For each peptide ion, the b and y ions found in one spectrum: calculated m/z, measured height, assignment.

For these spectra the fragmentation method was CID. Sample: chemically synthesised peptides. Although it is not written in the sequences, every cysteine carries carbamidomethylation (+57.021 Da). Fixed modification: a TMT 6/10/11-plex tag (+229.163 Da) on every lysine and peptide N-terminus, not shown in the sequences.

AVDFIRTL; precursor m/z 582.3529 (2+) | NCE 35
• 233.150 — 40 y2
• 301.207 — 80 b1
• 389.251 — 30 y3
• 400.276 — 70 b2
• 432.253 — 20 y7²⁺
• 466.282 — 400 b6²⁺
• 502.335 — 70 y4
• 515.303 — 999 b3
• 516.806 — 400 b7²⁺
• 649.403 — 769 y5
• 662.371 — 130 b4
• 764.430 — 70 y6
• 775.455 — 120 b5
• 863.499 — 80 y7

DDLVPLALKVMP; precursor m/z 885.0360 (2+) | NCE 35
• 345.197 — 40 b1
• 460.224 — 150 b2
• 573.308 — 160 b3
• 672.377 — 330 b4
• 703.437 — 30 y4
• 712.941 — 260 y11²⁺
• 761.984 — 320 b10²⁺
• 769.429 — 30 b5
• 816.521 — 30 y5
• 827.504 — 999 b11²⁺
• 953.551 — 20 b7
• 1066.635 — 20 b8
• 1097.695 — 320 y8
• 1196.764 — 50 y9
• 1309.848 — 60 y10
• 1424.875 — 30 y11

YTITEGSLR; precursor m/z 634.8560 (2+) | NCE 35
• 288.203 — 80 y2
• 331.677 — 40 y6²⁺
• 375.235 — 60 y3
• 393.234 — 280 b1
• 432.257 — 999 y4
• 494.281 — 300 b2
• 561.299 — 100 y5
• 607.365 — 480 b3
• 662.347 — 260 y6
• 708.413 — 360 b4
• 775.431 — 200 y7
• 837.456 — 819 b5
• 876.479 — 659 y8
• 894.477 — 240 b6
• 981.509 — 360 b7
• 1094.593 — 460 b8

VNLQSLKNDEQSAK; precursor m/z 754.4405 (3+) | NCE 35
• 329.239 — 222 b1
• 376.276 — 222 y1
• 443.282 — 238 b2
• 447.313 — 159 y2
• 534.345 — 285 y3
• 556.366 — 159 b3
• 621.403 — 285 b7²⁺
• 662.403 — 317 y4
• 678.424 — 301 b8²⁺
• 684.424 — 254 b4
• 689.391 — 159 y8²⁺
• 735.938 — 777 b9²⁺
• 745.933 — 48 y9²⁺
• 771.456 — 111 b5
• 789.449 — 412 y10²⁺
• 791.446 — 999 y5
• 800.459 — 301 b10²⁺
• 853.478 — 159 y11²⁺
• 864.488 — 159 b11²⁺
• 884.540 — 95 b6
• 906.473 — 143 y6
• 908.004 — 159 b12²⁺
• 910.020 — 143 y12²⁺
• 943.523 — 63 b13²⁺
• 967.041 — 365 y13²⁺
• 1020.516 — 190 y7
• 1241.798 — 32 b7
• 1377.774 — 32 y8
• 1470.868 — 32 b9
• 1577.890 — 16 y10

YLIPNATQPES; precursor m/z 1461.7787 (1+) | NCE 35
• 460.204 — 10 y4
• 506.318 — 270 b2
• 619.402 — 699 b3
• 830.497 — 80 b5
• 843.384 — 320 y8
• 901.534 — 160 b6
• 956.468 — 40 y9
• 1002.582 — 180 b7
• 1069.552 — 20 y10
• 1130.641 — 999 b8
• 1227.693 — 10 b9
• 1356.736 — 220 b10

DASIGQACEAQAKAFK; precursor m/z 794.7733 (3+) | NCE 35
• 345.197 — 605 b1
• 376.276 — 421 y1
• 416.234 — 210 b2
• 476.323 — 158 y4²⁺
• 503.266 — 500 b3
• 511.842 — 289 y5²⁺
• 523.344 — 394 y2
• 575.871 — 184 y6²⁺
• 594.381 — 579 y3
• 611.390 — 552 y7²⁺
• 616.350 — 500 b4
• 673.372 — 237 b5
• 675.911 — 184 y8²⁺
• 755.926 — 368 y9²⁺
• 801.430 — 368 b6
• 855.474 — 210 y11²⁺
• 872.468 — 421 b7
• 883.985 — 841 y12²⁺
• 894.969 — 999 b13²⁺
• 930.488 — 342 b14²⁺
• 940.527 — 500 y13²⁺
• 951.639 — 394 y4
• 984.043 — 683 y14²⁺
• 1004.022 — 605 b15²⁺
• 1019.561 — 999 y15²⁺
• 1022.676 — 394 y5
• 1032.498 — 131 b8
• 1150.735 — 184 y6
• 1161.541 — 315 b9
• 1221.772 — 131 y7
• 1232.578 — 158 b10
• 1350.815 — 53 y8
• 1360.636 — 158 b11
• 1431.674 — 184 b12
• 1510.845 — 53 y9
• 1581.882 — 26 y10

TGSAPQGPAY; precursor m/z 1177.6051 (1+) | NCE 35
• 331.218 — 10 b1
• 350.171 — 30 y3
• 388.239 — 80 b2
• 407.193 — 80 y4
• 475.271 — 360 b3
• 535.251 — 10 y5
• 546.308 — 999 b4
• 632.304 — 599 y6
• 643.361 — 40 b5
• 703.341 — 90 y7
• 771.420 — 460 b6
• 790.373 — 20 y8
• 828.441 — 370 b7
• 847.394 — 50 y9
• 925.494 — 20 b8
• 996.531 — 240 b9

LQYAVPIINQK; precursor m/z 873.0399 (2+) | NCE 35
• 343.254 — 90 b1
• 376.276 — 50 y1
• 471.313 — 140 b2
• 504.334 — 40 y2
• 618.377 — 150 y3
• 634.376 — 150 b3
• 705.413 — 430 b4
• 731.461 — 90 y4
• 804.482 — 789 b5
• 844.545 — 30 y5
• 941.598 — 999 y6
• 1014.619 — 60 b7
• 1040.667 — 160 y7
• 1111.704 — 140 y8
• 1127.703 — 60 b8
• 1241.745 — 20 b9
• 1274.767 — 120 y9
• 1369.804 — 40 b10
• 1402.826 — 80 y10

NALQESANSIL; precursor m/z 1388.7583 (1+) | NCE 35
• 415.250 — 44 b2
• 528.334 — 154 b3
• 656.393 — 274 b4
• 785.435 — 439 b5
• 872.468 — 307 b6
• 943.505 — 318 b7
• 1057.548 — 549 b8
• 1144.580 — 779 b9
• 1257.664 — 999 b10

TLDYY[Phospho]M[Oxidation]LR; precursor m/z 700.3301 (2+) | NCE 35
• 288.203 — 30 y2
• 331.218 — 110 b1
• 444.302 — 140 b2
• 559.329 — 999 b3
• 678.268 — 100 y4
• 722.392 — 70 b4
• 841.331 — 609 y5
• 956.358 — 160 y6
• 965.422 — 100 b5
• 1069.442 — 80 y7
• 1112.457 — 60 b6
• 1225.541 — 80 b7